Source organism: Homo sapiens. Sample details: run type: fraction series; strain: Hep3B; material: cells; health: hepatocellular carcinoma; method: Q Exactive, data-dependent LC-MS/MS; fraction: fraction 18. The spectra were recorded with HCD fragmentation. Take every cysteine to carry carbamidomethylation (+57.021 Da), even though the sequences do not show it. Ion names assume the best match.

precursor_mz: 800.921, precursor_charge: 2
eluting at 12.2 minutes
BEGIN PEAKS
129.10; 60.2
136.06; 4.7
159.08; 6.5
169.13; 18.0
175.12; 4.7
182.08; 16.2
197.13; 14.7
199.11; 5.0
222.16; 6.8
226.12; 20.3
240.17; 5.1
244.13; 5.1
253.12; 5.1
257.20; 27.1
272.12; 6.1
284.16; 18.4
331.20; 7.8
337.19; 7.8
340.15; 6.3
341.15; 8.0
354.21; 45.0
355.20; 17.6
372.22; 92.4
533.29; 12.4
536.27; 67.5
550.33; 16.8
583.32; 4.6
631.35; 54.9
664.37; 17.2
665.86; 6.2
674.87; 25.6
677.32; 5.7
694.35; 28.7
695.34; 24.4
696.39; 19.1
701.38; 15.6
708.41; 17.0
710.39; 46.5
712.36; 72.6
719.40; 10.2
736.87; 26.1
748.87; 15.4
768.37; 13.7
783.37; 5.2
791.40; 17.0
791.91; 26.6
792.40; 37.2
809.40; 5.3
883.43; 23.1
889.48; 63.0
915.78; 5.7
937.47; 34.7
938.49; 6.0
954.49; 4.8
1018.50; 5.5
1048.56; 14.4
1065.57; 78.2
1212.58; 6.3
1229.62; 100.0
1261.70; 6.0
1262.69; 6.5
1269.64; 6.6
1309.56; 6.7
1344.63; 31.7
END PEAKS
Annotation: 182.08: y1 +Y; 253.12: y2 +A; 340.15: y3 +S; 536.27: y5 +PV; 664.37: y6 +K; 889.48: y8 +PQ; 1229.62: y11 +PNE; 1344.63: y12 +D; 736.87: y13^2+ +K; 257.20: b2 +KK; 372.22: b3 +D; 583.32: b5 +PN; 712.36: b6 +E; 937.47: b8 +PQ; 1065.57: b9 +K; 533.29: b9^2+; 1261.70: b11 +PV; 631.35: b11^2+; 674.87: b12^2+ +S; 710.39: b13^2+ +A; 1212.58: y11-NH3; 240.17: b2-NH3; 354.21: b3-H2O; 355.20: b3-NH3; 694.35: b6-H2O; 695.34: b6-NH3; 791.40: b7-H2O; 1048.56: b9-NH3; 665.86: b12-H2O^2+; 701.38: b13-H2O^2+; 791.91: prec-H2O^2+; 792.40: prec-NH3^2+; 159.08: SA internal; 169.13: PV-CO internal; 197.13: PV internal; 226.12: PQ internal; 244.13: KD internal; 284.16: PVS internal; 341.15: PNE internal; 550.33: PQKPV internal
Sequence: KKDPNEPQKPVSAY [0.99]
Monoisotopic mass: 1599.8257 Da
Explained intensity: 81%
Bond coverage: 10 of 13